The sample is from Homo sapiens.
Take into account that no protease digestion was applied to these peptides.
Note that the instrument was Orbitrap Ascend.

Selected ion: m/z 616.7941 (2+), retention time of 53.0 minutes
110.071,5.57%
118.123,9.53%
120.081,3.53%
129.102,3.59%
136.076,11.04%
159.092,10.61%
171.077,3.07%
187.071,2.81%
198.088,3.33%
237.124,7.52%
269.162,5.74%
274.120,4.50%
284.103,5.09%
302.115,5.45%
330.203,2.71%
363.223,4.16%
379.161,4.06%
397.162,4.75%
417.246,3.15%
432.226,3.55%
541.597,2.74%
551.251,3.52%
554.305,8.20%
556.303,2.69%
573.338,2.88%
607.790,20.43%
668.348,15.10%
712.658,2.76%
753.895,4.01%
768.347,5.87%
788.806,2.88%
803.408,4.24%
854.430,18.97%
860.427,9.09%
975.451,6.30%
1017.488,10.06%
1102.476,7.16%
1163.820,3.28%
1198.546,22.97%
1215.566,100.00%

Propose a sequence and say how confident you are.
QSYWNHREL (prob. 99%)

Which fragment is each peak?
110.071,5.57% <H immonium>
118.123,9.53% <n/a>
120.081,3.53% <n/a>
129.102,3.59% <n/a>
136.076,11.04% <Y immonium>
159.092,10.61% <W immonium>
171.077,3.07% <n/a>
187.071,2.81% <n/a>
198.088,3.33% <b(2)-H2O>
237.124,7.52% <n/a>
269.162,5.74% <n/a>
274.120,4.50% <n/a>
284.103,5.09% <n/a>
302.115,5.45% <n/a>
330.203,2.71% <n/a>
363.223,4.16% <n/a>
379.161,4.06% <b(3)>
397.162,4.75% <n/a>
417.246,3.15% <y(3)>
432.226,3.55% <n/a>
541.597,2.74% <n/a>
551.251,3.52% <b(8)(2+)>
554.305,8.20% <y(4)>
556.303,2.69% <n/a>
573.338,2.88% <n/a>
607.790,20.43% <prec-H2O(2+)>
668.348,15.10% <y(5)>
712.658,2.76% <n/a>
753.895,4.01% <n/a>
768.347,5.87% <n/a>
788.806,2.88% <n/a>
803.408,4.24% <n/a>
854.430,18.97% <y(6)>
860.427,9.09% <n/a>
975.451,6.30% <n/a>
1017.488,10.06% <y(7)>
1102.476,7.16% <n/a>
1163.820,3.28% <n/a>
1198.546,22.97% <n/a>
1215.566,100.00% <n/a>

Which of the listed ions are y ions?
y3, y4, y5, y6 and y7.

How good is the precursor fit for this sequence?
Theory gives m/z 616.7940; the error is then +0.2 ppm.

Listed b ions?
b3 and b8.

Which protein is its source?
Chromodomain-helicase-DNA-binding protein 4 (CHD4, Q14839), residues 669 to 677.